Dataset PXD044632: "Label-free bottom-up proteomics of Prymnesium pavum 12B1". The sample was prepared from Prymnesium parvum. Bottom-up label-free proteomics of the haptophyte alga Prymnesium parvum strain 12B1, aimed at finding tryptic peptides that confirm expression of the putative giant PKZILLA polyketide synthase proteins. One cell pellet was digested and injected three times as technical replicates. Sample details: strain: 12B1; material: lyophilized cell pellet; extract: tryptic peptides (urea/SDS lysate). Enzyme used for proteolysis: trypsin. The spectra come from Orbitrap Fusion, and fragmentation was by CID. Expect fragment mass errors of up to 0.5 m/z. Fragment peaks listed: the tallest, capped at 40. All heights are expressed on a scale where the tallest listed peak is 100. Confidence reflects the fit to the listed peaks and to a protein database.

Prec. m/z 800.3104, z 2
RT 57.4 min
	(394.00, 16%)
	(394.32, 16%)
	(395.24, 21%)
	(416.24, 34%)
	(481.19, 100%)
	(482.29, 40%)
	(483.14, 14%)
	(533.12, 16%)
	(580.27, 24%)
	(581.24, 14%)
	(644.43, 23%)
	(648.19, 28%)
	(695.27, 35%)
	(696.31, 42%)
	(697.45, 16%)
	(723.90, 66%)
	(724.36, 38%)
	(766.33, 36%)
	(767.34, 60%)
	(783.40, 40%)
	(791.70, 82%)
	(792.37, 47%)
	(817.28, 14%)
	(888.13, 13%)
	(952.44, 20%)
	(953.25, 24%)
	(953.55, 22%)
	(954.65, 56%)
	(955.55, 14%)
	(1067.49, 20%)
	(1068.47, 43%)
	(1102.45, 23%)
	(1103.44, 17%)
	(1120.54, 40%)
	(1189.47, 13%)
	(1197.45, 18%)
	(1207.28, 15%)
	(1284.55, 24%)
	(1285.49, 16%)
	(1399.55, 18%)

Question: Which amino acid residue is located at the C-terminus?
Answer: Lysine (K).

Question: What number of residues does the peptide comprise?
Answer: The peptide is 14 residues long.

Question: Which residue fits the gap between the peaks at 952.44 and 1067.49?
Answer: Delta = 115.05; match: aspartate (D) (residue mass 115.03).

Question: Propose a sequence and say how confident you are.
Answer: NSDSEDWADVSSC[Carbamidomethyl]K
Match confidence: 99%
Runners-up: none close

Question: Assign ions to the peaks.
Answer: y3 +SC[Carbamidomethyl]K 394.32 | y4 +S 481.19 | y5 +V 580.27 | y6 +D 695.27 | y7 +A 766.33 | y8 +W 952.44 | y9 +D 1067.49 | b5 533.12 | b6 +D 648.19 | b7-NH3 817.28 | b10-NH3 1102.45 | b11-NH3 1189.47 | precursor-H2O++ 791.70 | y4 13C 482.29 | b10-NH3 13C 1103.44

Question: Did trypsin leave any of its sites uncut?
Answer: Zero.

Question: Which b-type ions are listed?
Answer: b5 and b6.